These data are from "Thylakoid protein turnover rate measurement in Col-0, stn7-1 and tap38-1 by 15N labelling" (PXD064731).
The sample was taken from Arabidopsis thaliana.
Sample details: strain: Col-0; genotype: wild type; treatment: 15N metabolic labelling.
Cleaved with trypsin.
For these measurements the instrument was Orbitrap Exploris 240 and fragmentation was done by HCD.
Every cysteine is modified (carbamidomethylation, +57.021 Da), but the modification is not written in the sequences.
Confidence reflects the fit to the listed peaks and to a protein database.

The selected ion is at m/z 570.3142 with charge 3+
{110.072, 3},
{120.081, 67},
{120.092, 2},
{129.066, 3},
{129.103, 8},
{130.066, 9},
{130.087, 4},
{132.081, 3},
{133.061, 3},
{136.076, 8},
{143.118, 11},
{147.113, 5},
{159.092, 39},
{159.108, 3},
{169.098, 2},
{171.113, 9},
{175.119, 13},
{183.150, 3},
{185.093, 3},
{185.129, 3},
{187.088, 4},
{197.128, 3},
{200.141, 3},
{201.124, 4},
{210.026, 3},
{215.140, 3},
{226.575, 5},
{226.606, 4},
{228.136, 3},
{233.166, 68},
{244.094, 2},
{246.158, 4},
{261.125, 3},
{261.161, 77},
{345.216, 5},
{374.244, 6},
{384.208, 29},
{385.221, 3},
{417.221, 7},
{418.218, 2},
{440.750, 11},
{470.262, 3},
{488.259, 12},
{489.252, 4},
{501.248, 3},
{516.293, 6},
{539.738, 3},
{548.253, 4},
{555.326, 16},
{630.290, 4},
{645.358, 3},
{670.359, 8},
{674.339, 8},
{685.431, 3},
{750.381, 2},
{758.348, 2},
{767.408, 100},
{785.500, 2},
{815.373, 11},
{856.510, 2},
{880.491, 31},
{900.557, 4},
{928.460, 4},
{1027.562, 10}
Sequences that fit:
1. AVVAEVVLLGGAEYYR	moderate
Measured neutral mass: 1707.921 Da
Fragment ions: 136.076: immonium Y | 143.118: a2 | 171.113: b2 | 175.119: y1 | 470.262: b5 | 501.248: y3 | 630.290: y4 | 758.348: y6 | 815.373: y7 | 928.460: y8